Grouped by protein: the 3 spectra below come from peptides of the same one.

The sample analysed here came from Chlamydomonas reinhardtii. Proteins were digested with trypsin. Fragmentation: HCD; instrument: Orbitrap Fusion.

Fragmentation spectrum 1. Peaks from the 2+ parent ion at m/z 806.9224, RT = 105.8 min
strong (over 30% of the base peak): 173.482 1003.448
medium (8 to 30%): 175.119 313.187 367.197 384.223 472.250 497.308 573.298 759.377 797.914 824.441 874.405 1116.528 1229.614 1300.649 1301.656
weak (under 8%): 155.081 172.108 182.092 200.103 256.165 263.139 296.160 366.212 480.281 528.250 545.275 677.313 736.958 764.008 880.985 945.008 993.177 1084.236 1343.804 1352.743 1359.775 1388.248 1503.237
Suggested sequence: QALALIEDWTPAER, confident, 99%
Peak assignments: 175.119 -> y1+ | 472.250 -> y4+ | 573.298 -> y5+ | 759.377 -> y6+ | 874.405 -> y7+ | 1003.448 -> y8+ | 1116.528 -> y9+ | 1229.614 -> y10+ | 1300.649 -> y11+ | 200.103 -> b2+ | 313.187 -> b3+ | 384.223 -> b4+ | 497.308 -> b5+ | 182.092 -> b2-H2O+ | 296.160 -> b3-NH3+ | 366.212 -> b4-H2O+ | 367.197 -> b4-NH3+ | 480.281 -> b5-NH3+ | 172.108 -> a2+ | 797.914 -> p-H2O++ | 256.165 -> int ALA | 1301.656 -> y11+ isotope

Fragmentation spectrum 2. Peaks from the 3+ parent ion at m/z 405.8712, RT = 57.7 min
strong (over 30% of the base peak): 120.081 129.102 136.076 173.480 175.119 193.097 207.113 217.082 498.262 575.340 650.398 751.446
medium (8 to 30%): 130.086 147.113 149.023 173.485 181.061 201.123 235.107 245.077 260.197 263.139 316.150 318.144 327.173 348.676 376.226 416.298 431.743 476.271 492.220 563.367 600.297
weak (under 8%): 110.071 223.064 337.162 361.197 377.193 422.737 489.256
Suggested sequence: GYDETSFLKR, confident, 99%
Peak assignments: 175.119 -> y1+ | 416.298 -> y3+ | 563.367 -> y4+ | 650.398 -> y5+ | 751.446 -> y6+ | 376.226 -> y6++ | 498.262 -> y8++ | 431.743 -> y7-H2O++ | 489.256 -> y8-H2O++ | 193.097 -> a2+ | 207.113 -> int SF-CO | 217.082 -> int DE-CO | 235.107 -> int SF | 245.077 -> int DE | 120.081 -> immonium F | 136.076 -> immonium Y

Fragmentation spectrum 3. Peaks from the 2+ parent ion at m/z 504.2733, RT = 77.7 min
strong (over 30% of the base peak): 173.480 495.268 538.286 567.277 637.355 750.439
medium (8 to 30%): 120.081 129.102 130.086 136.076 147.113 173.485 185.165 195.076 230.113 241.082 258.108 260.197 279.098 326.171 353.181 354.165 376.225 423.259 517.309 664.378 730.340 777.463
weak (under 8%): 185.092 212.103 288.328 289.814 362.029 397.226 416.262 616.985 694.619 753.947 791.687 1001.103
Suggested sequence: QELVDYLK, confident, 99%
Peak assignments: 147.113 -> y1+ | 260.197 -> y2+ | 423.259 -> y3+ | 538.286 -> y4+ | 637.355 -> y5+ | 750.439 -> y6+ | 258.108 -> b2+ | 129.102 -> y1-H2O+ | 130.086 -> y1-NH3+ | 241.082 -> b2-NH3+ | 353.181 -> b3-H2O+ | 354.165 -> b3-NH3+ | 567.277 -> b5-H2O+ | 730.340 -> b6-H2O+ | 230.113 -> a2+ | 495.268 -> p-H2O++ | 279.098 -> int DY | 136.076 -> immonium Y

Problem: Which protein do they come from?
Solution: Glutamate--cysteine ligase (CHLRE_02g077100v5, A8IA77).

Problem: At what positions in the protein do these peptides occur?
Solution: QELVDYLK (49-56), QALALIEDWTPAER (381-394), GYDETSFLKR (434-443).

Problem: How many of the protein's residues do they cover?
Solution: The coverage comes to 32 of 479 residues, or 7%.